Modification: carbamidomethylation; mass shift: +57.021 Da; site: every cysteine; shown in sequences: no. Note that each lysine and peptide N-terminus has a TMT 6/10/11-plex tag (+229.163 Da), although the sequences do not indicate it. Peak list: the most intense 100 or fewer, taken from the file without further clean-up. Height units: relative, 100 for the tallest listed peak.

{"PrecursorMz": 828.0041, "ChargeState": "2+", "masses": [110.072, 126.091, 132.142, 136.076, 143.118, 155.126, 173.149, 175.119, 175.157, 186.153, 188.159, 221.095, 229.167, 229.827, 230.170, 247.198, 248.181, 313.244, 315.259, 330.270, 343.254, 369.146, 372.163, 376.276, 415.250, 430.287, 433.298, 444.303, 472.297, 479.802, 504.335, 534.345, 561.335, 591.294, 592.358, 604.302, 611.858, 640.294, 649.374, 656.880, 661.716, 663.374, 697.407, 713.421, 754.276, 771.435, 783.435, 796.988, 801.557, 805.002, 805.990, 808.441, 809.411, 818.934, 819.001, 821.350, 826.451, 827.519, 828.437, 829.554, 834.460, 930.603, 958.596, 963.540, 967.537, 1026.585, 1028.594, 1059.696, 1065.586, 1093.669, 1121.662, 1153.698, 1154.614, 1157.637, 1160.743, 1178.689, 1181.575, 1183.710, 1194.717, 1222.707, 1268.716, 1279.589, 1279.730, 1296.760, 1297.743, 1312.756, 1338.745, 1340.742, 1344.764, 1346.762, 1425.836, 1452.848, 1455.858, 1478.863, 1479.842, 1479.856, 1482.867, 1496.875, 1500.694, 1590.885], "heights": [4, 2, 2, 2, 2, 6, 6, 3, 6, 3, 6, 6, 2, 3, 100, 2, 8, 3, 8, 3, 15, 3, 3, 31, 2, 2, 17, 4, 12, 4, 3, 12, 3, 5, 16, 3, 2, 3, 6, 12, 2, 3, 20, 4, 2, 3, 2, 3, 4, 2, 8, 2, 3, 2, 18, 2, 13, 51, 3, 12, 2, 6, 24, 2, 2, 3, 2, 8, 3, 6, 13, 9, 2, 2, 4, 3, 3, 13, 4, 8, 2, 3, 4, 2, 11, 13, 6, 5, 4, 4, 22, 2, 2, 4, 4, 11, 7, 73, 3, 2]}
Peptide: LEKEYTGK
Confidence in the match: very strong
Also possible: none
Formula: C67[13C]12H130N13[15N]3O21 | Calculated monoisotopic mass: 1653.9910 Da | Explained intensity: 47% | Measured neutral mass: 1653.994 Da
Ion assignments: 376.28 -> y1+; 433.30 -> y2+; 534.35 -> y3+; 697.41 -> y4+; 1183.71 -> y6+; 592.36 -> y6++; 1312.76 -> y7+; 656.88 -> y7++; 343.25 -> b1+; 472.30 -> b2+; 958.60 -> b4+; 479.80 -> b4++; 1121.66 -> b5+; 561.34 -> b5++; 1222.71 -> b6+; 611.86 -> b6++; 1279.73 -> b7+; 808.44 -> y5-H2O+; 315.26 -> a1+; 444.30 -> a2+; 801.56 -> a3+; 930.60 -> a4+; 1093.67 -> a5+; 1194.72 -> a6+; 819.00 -> p-H2O++; 136.08 -> immonium Y; 230.17 -> cleaved tag

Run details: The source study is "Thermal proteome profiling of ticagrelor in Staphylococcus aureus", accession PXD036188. The sample was sourced from Staphylococcus aureus. Sample conditions: tmt mix: ticagrelor doses and temperatures (2D thermal proteome profiling). The protease used was trypsin. The measurements were made on Q Exactive.